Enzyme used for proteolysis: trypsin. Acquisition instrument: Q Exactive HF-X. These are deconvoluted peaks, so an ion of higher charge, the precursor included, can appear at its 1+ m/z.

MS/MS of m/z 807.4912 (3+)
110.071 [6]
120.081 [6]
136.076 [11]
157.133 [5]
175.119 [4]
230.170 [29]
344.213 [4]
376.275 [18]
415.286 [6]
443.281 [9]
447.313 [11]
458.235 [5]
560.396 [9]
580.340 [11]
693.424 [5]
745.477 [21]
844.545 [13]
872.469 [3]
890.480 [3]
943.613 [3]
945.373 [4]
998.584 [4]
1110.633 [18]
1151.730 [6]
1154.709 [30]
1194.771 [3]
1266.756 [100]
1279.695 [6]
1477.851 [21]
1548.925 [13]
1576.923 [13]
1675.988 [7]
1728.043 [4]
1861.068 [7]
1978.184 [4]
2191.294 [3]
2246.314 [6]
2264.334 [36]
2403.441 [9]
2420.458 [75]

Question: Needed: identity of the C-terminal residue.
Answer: It is lysine (K).

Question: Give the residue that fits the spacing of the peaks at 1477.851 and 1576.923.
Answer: A difference of 99.072 is observed; it matches valine (V), residue mass 99.068.

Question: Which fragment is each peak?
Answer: {"376.275": "y1+", "447.313": "y2+", "560.396": "y3+", "745.477": "y5+", "844.545": "y6+", "943.613": "y7+", "1154.709": "y9+", "1728.043": "y12+", "1978.184": "y14+", "344.213": "b2+", "443.281": "b3+", "580.340": "b4+", "693.424": "b5+", "1151.730": "b7+", "1266.756": "b8+", "1477.851": "b10+", "1576.923": "b11+", "1675.988": "b12+", "1861.068": "b14+", "415.286": "a3+", "1548.925": "a11+", "2420.458": "precursor+", "110.071": "immonium H", "230.170": "intact tag"}

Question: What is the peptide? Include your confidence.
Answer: [TMT6plex]-GGVHLTK[TMT6plex]DPNVVGQLAK[TMT6plex] (secure, 99%)

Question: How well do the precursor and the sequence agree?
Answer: The calculated m/z is 807.4913, so the error is -0.1 ppm.

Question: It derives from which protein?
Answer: Succinate--CoA ligase [GDP-forming] subunit beta, mitochondrial (SUCLG2, Q96I99), residues 102 to 118.

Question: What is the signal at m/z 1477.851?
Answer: That peak, m/z 1477.851, is b10+: the first 10 residues (GGVHLTKDPN), charge 1+.

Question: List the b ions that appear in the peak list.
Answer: b2, b3, b4, b5, b7, b8, b10, b11, b12 and b14.